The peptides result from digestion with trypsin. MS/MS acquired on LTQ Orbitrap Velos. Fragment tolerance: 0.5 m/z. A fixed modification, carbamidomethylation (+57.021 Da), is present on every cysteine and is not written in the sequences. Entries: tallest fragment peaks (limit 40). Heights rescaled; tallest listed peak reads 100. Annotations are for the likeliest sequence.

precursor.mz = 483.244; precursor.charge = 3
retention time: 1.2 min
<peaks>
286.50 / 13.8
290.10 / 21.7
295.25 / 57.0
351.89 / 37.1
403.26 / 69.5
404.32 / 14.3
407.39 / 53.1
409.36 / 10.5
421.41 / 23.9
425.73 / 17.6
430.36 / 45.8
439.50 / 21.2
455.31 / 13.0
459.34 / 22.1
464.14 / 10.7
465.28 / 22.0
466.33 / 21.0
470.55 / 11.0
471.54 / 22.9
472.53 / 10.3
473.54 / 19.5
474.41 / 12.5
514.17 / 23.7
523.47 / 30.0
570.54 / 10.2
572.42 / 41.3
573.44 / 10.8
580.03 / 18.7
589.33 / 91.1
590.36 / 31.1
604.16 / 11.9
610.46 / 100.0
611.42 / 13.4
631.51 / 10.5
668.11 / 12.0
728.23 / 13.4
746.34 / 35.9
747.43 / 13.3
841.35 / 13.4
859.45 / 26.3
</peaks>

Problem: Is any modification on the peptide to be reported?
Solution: No reportable modification.

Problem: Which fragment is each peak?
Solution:
290.10: y2 +DR
403.26: y3 +I
589.33: y4 +W
295.25: y4 2+
351.89: y5 2+ +I
610.46: y10 2+
746.34: b7
859.45: b8 +I
430.36: b8 2+
523.47: b9 2+ +W
580.03: b10 2+ +I
455.31: b4-H2O
421.41: b8-H2O 2+
404.32: y3 13C
590.36: y4 13C
747.43: b7 13C

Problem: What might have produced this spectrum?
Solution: {"EVPFSGEIWIDR": "99%"}

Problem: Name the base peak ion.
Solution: Peak m/z 610.46 -> y10 2+: the last 10 residues (PFSGEIWIDR), charge 2+.

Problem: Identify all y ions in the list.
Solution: y2, y3, y4, y5 and y10.

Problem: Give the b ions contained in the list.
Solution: b7, b8, b9 and b10.